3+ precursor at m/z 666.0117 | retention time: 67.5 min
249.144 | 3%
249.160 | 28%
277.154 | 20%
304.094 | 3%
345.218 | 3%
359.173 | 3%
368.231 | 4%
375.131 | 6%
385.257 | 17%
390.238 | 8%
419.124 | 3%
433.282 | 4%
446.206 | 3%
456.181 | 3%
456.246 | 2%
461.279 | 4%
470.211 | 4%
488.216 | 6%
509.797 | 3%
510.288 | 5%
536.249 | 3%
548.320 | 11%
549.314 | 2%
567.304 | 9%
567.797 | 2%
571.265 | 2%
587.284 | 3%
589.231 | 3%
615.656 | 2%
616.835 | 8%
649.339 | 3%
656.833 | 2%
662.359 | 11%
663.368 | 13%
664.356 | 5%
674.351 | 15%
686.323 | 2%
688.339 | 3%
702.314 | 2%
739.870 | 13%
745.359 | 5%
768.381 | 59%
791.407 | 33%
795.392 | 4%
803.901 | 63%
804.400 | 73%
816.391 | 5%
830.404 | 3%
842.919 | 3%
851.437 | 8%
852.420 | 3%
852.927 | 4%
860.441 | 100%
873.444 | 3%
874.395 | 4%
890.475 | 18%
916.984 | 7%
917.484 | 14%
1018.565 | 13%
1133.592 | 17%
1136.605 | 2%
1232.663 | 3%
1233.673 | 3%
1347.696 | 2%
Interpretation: YILAGMDVDKVENYPIR
Certainty: 99%
Lower-ranked matches: -
Monoisotopic mass: 1995.0135 Da; Mass error: -0.1 ppm; Matched intensity: 84%; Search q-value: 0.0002; Peptide ends: one end was not made by the enzyme
Peak identities: 249.160 is a2; 277.154 is b2; 304.094 is internal-GMD; 368.231 is y3-NH3; 375.131 is internal-AGMD; 385.257 is y3; 390.238 is b3; 433.282 is a4; 461.279 is b4; 548.320 is y4; 567.304 is y9(2+); 616.835 is y10(2+); 649.339 is b6; 662.359 is y5; 674.351 is y11(2+); 739.870 is y12(2+); 768.381 is y13(2+); 791.407 is y6; 795.392 is y14-NH3(2+); 803.901 is y14(2+); 804.400 is y14(2+) M+1; 851.437 is y15-H2O(2+); 860.441 is y15(2+); 873.444 is y7-NH3; 890.475 is y7; 916.984 is y16(2+); 917.484 is y16(2+) M+1; 1018.565 is y8; 1133.592 is y9; 1232.663 is y10; 1233.673 is y10 M+1; 1347.696 is y11

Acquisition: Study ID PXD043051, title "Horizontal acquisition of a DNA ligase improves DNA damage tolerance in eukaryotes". The sample material stems from Adineta vaga. Conditions of this sample: material: whole animal soluble protein extract. The protein sample was treated with trypsin for digestion. The instrument used was timsTOF Pro.